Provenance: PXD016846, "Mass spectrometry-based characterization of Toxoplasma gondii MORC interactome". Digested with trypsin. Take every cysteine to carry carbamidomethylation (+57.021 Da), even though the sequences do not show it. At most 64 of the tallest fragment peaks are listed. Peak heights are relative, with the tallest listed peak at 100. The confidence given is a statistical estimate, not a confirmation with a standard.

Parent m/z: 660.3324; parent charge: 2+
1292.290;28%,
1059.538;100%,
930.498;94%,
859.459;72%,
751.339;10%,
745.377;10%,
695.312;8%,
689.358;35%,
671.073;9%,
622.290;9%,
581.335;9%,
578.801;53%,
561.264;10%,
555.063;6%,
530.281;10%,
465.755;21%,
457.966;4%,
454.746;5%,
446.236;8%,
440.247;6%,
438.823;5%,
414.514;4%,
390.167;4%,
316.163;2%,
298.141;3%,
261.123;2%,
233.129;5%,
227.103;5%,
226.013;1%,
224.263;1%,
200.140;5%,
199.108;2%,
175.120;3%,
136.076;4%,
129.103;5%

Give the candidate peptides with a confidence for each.
YPEAGLKDEAAR, 99%

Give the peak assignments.
ion	m/z
y1	175.120
y4	446.236
y5	561.264
y6	689.358
y8	859.459
y9	930.498
y9^2	465.755
y10	1059.538
y10^2	530.281
y11^2	578.801
b2	261.123
b3	390.167
a2	233.129
internal PE-CO	199.108
internal PE	227.103
internal PEA	298.141
imm Y	136.076

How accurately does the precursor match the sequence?
The deviation from the calculated m/z of 660.3331 is -1.1 ppm.

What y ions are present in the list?
y1, y4, y5, y6, y8, y9, y10 and y11.